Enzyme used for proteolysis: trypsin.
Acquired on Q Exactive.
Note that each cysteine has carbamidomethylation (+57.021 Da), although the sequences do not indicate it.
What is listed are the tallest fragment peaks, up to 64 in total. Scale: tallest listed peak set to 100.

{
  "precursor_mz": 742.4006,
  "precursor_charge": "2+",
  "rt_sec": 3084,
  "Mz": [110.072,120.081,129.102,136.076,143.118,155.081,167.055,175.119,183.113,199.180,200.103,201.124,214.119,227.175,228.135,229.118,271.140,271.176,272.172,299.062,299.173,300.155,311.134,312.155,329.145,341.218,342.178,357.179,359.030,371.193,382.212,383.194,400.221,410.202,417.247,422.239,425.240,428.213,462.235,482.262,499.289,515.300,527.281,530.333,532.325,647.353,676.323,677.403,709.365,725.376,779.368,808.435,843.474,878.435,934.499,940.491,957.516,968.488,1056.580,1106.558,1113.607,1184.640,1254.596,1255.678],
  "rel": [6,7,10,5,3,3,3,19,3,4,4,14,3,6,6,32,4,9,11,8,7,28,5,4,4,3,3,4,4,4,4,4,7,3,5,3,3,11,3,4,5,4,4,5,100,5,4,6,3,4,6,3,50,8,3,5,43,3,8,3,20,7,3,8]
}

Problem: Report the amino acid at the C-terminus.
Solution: The residue is arginine (R).

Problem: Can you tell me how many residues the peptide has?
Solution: The peptide is 14 residues long.

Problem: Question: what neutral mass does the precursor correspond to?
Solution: From (m/z − 1.00728) × 2 we get 1482.787 Da.

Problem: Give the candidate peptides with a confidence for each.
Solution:
1) VEAAGVNPVDPFIR, 0.99

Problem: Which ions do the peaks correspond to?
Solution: {"F immonium": 120.081, "y1": 175.119, "int. AAG": 200.103, "a2": 201.124, "int. VN": 214.119, "int. AGV": 228.135, "b2": 229.118, "int. GVN": 271.140, "y2-17": 271.176, "int. AAGV": 299.173, "b3": 300.155, "int. PVD": 312.155, "int. EAAG": 329.145, "int. AGVN": 342.178, "b4": 371.193, "a5": 400.221, "b5-18": 410.202, "y7^2+": 422.239, "b5": 428.213, "a6": 499.289, "y4-17": 515.300, "b6": 527.281, "y4": 532.325, "y5": 647.353, "y7": 843.474, "y8-17": 940.491, "y8": 957.516, "y9": 1056.580, "y10": 1113.607, "y11": 1184.640, "y12": 1255.678}

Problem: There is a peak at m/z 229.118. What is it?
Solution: The peak at m/z 229.118 comes from b2, that is, the first 2 residues (VE), charge 1+.

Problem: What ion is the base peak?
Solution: The peak at m/z 532.325 belongs to y4, i.e. the last 4 residues (PFIR), charge 1+.